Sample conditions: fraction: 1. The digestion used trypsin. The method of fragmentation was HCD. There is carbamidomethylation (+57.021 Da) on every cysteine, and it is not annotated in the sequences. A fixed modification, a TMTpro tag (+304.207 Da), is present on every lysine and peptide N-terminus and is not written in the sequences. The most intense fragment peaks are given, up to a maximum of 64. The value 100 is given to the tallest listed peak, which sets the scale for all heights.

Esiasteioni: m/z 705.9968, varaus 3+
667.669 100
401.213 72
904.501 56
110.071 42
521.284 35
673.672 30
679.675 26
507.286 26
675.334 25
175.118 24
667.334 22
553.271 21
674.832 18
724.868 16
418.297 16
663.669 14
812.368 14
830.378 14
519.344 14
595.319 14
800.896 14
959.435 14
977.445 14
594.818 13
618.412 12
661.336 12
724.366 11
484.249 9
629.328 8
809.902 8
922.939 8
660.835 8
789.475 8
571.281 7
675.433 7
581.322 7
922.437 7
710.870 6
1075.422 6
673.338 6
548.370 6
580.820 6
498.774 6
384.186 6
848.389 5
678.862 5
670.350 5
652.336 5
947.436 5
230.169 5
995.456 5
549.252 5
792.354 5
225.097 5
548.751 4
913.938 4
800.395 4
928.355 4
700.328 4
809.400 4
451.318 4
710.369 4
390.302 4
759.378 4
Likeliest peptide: ITVGNDHFCVST(ph)PER (confidence 95%)
Elemental formula: C81[13C]7H140N23[15N]2O31PS
Mass error: -4.5 ppm
Matched intensity: 52%
Bonds covered: 12 of 14
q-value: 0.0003
Stretches of unproven order: S11-T12, P13-E14
Ions assigned:
175.118: y1 +R
401.213: y3 +PE
928.355: y7
1075.422: y8 +F
418.297: b1 +I
519.344: b2 +T
618.412: b3 +V
675.433: b4 +G
789.475: b5 +N
904.501: b6 +D
521.284: b7²⁺ +H
594.818: b8²⁺ +F
674.832: b9²⁺ +C
724.366: b10²⁺ +V
384.186: y3-NH3
484.249: y4-H3PO4
571.281: y5-H3PO4
670.350: y6-H3PO4
830.378: y7-H3PO4
977.445: y8-H3PO4
809.400: b12-H3PO4²⁺
390.302: a1
673.338: precursor-H3PO4³⁺
700.328: precursor-NH3³⁺
110.071: H immonium
595.319: b8²⁺ 13C
675.334: b9²⁺ 13C
724.868: b10²⁺ 13C